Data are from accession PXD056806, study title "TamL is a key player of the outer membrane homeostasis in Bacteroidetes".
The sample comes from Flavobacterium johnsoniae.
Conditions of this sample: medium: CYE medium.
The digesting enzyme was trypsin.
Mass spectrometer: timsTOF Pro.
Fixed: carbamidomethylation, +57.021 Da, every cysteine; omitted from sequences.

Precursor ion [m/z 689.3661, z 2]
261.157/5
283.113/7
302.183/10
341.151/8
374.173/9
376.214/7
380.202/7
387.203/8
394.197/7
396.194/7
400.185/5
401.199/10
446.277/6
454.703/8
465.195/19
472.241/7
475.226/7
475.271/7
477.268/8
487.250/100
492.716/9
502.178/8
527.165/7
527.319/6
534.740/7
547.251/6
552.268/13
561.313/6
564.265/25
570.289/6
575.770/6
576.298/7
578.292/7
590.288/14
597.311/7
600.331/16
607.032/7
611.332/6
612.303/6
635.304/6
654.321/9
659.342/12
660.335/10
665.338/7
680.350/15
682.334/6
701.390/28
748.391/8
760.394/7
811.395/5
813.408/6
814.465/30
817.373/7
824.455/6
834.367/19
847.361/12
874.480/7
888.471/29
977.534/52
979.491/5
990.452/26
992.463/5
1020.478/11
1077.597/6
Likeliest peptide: TAEVYLTIPENK (0.99)
Modifications: none; Chemical formula: C62H100N14O21; Protein's organism: Flavobacterium johnsoniae; Precursor neutral mass: 1376.718 Da; Order taken from the database: T1-V4, P9-E10, N11-K12
Matched peaks: {"y4": 487.250, "y8": 977.534, "y7": 814.465, "y6": 701.390, "b5": 564.265, "y5": 600.331, "p-H2O 2+": 680.350, "b6-H2O": 659.342, "b4": 401.199, "int. VYLT": 477.268, "b7-H2O": 760.394, "y2": 261.157}